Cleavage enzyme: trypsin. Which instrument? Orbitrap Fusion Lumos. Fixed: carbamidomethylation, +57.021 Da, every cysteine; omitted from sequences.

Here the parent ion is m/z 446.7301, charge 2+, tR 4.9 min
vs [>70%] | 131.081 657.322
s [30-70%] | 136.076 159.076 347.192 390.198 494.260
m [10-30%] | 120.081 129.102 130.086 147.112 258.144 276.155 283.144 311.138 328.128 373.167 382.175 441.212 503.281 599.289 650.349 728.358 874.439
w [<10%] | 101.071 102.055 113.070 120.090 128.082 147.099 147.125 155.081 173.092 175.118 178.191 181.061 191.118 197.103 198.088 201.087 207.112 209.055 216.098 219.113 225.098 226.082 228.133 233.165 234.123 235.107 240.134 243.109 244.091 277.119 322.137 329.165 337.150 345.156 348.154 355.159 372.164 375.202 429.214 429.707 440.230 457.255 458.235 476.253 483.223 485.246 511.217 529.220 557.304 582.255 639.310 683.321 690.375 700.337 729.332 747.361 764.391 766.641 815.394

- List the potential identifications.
  QNFINEK (prob. 99%)

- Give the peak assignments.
  147.112 (y_1 +K), 276.155 (y_2 +E), 390.198 (y_3 +N), 503.281 (y_4 +I), 650.349 (y_5 +F), 764.391 (y_6 +N), 243.109 (b_2 +QN), 129.102 (y_1-H2O), 130.086 (y_1-NH3), 258.144 (y_2-H2O), 373.167 (y_3-NH3), 747.361 (y_6-NH3), 225.098 (b_2-H2O), 226.082 (b_2-NH3), 372.164 (b_3-H2O), 485.246 (b_4-H2O), 599.289 (b_5-H2O), 101.071 (a_1), 375.202 (NFI internal), 102.055 (immonium E), 120.081 (immonium F)

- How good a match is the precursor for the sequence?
  The theoretical value, m/z 446.7298, yields a relative error of +0.7 ppm.